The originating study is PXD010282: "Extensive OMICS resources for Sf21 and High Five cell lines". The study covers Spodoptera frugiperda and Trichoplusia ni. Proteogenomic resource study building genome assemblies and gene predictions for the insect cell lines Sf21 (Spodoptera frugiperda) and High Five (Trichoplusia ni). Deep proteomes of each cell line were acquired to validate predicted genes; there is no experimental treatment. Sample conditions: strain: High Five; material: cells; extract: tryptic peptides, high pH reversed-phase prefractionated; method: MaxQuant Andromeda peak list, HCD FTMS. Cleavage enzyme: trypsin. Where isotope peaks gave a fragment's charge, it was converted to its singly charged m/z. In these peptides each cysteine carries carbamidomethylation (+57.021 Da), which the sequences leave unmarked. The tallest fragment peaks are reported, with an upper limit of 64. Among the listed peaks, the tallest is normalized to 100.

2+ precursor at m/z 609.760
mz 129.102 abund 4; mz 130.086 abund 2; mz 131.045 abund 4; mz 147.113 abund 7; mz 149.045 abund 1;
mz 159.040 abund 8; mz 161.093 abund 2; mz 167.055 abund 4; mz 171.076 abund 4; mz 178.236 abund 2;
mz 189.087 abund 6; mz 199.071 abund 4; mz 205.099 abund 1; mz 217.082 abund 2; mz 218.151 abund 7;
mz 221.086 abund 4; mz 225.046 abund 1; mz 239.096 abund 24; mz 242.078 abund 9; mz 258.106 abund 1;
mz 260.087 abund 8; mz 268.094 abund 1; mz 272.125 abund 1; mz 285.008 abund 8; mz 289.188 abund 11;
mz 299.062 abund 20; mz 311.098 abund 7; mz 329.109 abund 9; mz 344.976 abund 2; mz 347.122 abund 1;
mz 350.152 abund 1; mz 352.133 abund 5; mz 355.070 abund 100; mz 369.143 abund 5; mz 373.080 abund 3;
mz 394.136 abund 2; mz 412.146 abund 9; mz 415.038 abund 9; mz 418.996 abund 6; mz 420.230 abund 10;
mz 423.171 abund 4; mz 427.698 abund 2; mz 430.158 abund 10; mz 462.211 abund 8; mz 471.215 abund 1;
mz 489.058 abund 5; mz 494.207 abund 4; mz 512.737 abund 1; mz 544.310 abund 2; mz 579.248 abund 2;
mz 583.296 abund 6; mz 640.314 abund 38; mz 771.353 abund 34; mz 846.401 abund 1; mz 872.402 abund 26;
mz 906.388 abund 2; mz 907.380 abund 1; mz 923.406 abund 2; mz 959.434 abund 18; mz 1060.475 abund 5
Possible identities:
* (+43.01)-DTSTMGYMAAK 0.85
Bond coverage: 10 of 10
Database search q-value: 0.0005
Stretches of unproven order: none
Ion assignments: 129.102 y1-H2O, 130.086 y1-NH3, 131.045 a1, 147.113 y1, 159.040 b1, 161.093 int(TS-CO), 171.076 int(TS-H2O), 189.087 int(TS), 218.151 y2, 242.078 b2-H2O, 260.087 b2, 289.188 y3, 329.109 b3-H2O, 347.122 b3, 352.133 int(MGY), 420.230 y4, 423.171 int(GYMA), 427.698 y8-H2O++, 430.158 b4-H2O, 471.215 y9-H2O++, 583.296 y5, 640.314 y6, 771.353 y7, 872.402 y8, 959.434 y9, 1060.475 y10